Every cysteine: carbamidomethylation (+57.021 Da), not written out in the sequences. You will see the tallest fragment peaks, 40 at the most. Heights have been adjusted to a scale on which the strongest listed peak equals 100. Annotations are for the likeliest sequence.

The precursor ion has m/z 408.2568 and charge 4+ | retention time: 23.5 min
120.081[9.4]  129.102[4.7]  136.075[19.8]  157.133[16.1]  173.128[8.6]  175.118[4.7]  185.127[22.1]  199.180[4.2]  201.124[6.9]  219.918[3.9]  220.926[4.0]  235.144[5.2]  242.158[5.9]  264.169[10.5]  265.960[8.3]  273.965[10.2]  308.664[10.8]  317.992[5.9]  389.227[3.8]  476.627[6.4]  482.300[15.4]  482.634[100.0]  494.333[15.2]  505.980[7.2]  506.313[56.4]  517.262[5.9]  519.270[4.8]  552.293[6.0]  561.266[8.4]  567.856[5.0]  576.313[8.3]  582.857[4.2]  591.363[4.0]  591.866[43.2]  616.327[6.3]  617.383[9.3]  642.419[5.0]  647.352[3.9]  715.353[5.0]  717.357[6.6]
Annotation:
157.133 a2
185.127 b2
264.169 b3-H2O
482.634 b14+++
494.333 y4
506.313 y14+++
576.313 internal PR(+10)PASG
582.857 y11-H2O++
591.866 y11++
Match: IAPR(+10)PASGPIR(+10)PIVR(+10) - tentative, 60%

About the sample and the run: The sample originates from Homo sapiens. SILAC (13C6-Arg, D4-Lys); APEX-G3BP1 or empty-vector APEX biotin-tyramide/H2O2 proximity labelling; streptavidin bead pull-down; light and heavy pull-downs mixed; Orbitrap Fusion Lumos LC-MS/MS. Experimental condition: strain: PC-3; material: cells; extract: streptavidin pull-down of APEX-biotinylated proteins; silac mix: light empty-vector APEX control and heavy APEX-G3BP1. Digested with trypsin. Recorded with HCD fragmentation (instrument: Orbitrap Fusion Lumos).